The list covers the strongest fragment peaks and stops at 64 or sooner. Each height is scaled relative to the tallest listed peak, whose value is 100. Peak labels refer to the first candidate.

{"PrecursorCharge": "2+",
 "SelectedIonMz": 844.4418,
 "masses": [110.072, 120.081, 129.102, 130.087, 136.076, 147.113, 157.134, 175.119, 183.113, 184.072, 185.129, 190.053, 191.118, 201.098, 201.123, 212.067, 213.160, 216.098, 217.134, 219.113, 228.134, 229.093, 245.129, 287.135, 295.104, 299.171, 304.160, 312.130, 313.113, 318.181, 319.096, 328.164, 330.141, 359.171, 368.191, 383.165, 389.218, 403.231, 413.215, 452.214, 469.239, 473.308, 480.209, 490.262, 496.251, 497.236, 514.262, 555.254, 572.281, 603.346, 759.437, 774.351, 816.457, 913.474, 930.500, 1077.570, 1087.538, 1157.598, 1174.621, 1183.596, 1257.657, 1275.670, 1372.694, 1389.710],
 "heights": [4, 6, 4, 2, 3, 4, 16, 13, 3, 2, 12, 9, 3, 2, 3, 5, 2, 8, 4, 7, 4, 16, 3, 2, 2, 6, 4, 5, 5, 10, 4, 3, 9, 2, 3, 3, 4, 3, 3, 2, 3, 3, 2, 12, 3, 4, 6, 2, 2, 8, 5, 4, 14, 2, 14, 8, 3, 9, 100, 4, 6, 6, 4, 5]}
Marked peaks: y11 at 1174.621; a2 at 157.134; NN internal at 229.093; y8 at 816.457; y9 at 930.500; y1 at 175.119; y4 at 490.262; b2 at 185.129; NNT internal at 330.141; y11-NH3 at 1157.598; y10 at 1077.570; y5 at 603.346; NT internal at 216.098; b5 at 514.262; imm(F) at 120.081; y12 at 1275.670; b3 at 299.171; y12-H2O at 1257.657; NNT-H2O internal at 312.130; y7 at 759.437; y13 at 1389.710; PF-CO internal at 217.134; y13-NH3 at 1372.694; b5-NH3 at 497.236; y2 at 304.160; LN internal at 228.134; IS internal at 201.123; y3 at 403.231; b4 at 413.215; NGGV internal at 328.164; b5-H2O at 496.251; IS-H2O internal at 183.113; PF internal at 245.129; PFN internal at 359.171; y2-NH3 at 287.135; PFNGGV internal at 572.281; VI internal at 213.160; NN-CO internal at 201.098; y9-NH3 at 913.474
Best match: ALNNTPFNGGVISVER
How sure: confident
Competing matches: none
Mods: none; Chemical formula: C73H118N22O24; Error: +0.1 ppm; Cleavages seen: 13 of 15; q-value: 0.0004; Protein: RNA-binding protein 4.1 isoform X1 (LOC118275408, A0A2H1V535); Taxon: Spodoptera frugiperda; Precursor neutral mass: 1686.869 Da

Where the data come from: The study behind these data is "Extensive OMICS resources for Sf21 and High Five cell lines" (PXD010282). The study's record names Spodoptera frugiperda and Trichoplusia ni. Sample details: strain: Sf21; material: cells; extract: tryptic peptides, high pH reversed-phase prefractionated; method: MaxQuant Andromeda peak list, HCD FTMS. Enzyme: trypsin. Fragment m/z values are singly charged equivalents where a charge could be assigned, and as recorded otherwise.